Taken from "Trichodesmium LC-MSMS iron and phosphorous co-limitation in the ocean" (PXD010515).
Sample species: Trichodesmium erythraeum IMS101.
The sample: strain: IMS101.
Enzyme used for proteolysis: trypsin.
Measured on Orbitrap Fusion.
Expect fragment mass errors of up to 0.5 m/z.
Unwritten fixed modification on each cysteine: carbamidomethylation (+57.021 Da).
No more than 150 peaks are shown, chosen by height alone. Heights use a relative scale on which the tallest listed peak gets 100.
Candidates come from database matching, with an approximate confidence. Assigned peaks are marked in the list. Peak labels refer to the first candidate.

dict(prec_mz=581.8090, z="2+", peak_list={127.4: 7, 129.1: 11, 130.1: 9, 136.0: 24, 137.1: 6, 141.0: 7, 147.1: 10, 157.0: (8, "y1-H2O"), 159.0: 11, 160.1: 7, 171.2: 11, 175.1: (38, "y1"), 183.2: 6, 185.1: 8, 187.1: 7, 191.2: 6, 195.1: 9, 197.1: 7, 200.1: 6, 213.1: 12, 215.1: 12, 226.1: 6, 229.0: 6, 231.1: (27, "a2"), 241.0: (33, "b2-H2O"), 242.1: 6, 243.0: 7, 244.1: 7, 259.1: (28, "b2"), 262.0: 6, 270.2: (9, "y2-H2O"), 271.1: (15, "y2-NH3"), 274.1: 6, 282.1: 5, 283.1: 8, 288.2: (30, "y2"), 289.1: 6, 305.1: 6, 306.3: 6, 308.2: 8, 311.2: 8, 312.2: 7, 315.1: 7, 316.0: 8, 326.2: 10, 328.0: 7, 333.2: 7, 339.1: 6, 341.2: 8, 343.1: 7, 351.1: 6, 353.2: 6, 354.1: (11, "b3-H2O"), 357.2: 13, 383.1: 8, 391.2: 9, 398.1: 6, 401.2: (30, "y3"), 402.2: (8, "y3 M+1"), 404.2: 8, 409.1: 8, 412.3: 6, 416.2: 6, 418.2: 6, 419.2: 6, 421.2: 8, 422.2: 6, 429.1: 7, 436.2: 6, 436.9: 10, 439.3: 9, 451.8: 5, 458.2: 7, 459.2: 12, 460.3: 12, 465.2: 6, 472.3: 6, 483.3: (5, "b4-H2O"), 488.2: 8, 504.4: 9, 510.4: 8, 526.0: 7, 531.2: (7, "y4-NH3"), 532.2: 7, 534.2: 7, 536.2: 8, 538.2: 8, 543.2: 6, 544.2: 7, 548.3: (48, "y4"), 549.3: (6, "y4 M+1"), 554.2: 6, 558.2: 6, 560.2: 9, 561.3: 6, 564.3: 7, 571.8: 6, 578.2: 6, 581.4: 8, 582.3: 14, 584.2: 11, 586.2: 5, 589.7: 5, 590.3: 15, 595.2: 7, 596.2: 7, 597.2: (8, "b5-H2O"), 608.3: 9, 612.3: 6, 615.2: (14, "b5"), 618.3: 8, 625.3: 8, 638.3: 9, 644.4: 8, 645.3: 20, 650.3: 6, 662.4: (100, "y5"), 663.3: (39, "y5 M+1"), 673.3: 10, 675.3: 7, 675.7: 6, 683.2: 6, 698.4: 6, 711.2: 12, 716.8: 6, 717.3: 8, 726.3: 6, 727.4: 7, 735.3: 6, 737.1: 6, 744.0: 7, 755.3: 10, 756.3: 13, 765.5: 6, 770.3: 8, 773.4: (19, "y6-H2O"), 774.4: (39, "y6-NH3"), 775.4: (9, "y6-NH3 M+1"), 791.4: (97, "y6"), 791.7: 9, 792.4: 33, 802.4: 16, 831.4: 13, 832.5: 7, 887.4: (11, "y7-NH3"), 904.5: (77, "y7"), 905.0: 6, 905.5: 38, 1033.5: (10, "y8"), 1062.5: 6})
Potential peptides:
* EELENFLLR (confident, 99%)
Monoisotopic mass: 1161.6030 Da
Precursor error: +0.4 ppm
Bonds covered: 8 of 8
Protein: Exoribonuclease II (Tery_3730, Q10Y88)
Residues: 152-160
Species: Trichodesmium erythraeum